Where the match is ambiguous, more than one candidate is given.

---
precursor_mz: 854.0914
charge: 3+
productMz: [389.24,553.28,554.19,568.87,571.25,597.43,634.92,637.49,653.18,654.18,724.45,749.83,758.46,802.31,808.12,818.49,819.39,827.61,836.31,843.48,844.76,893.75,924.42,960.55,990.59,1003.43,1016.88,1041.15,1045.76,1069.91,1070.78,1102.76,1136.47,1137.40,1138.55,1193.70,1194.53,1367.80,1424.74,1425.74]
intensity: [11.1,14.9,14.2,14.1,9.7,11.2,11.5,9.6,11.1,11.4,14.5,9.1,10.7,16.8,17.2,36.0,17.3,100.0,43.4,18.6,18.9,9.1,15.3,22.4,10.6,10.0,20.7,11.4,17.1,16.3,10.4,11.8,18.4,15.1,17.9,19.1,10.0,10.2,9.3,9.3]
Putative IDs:
- TPVPSTLM[Oxidation]PGGVDVGPSVESYE[Carbamidomethyl]LR (35%)
Neutral mass: 2559.252 Da
Labelled peaks:
  637.49 y4+
  724.45 y5+
  1136.47 y9+
  597.43 y10++
  843.48 b8+
  634.92 b13++
  1367.80 b14+
  1424.74 b15+
  836.31 y6-NH3+
  1193.70 y10+ or b23++
  1137.40 y9+ iso1
  1425.74 b15+ iso1

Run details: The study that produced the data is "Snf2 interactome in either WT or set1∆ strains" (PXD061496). This sample is of Saccharomyces cerevisiae origin. The sample: material: Snf2-GFP affinity purification; extract: GFP nanobody pull-down, in-gel trypsin digest. Digestion enzyme: trypsin. MS/MS acquired on Orbitrap Fusion. Fragment masses are of low resolution, good to about 0.5 m/z.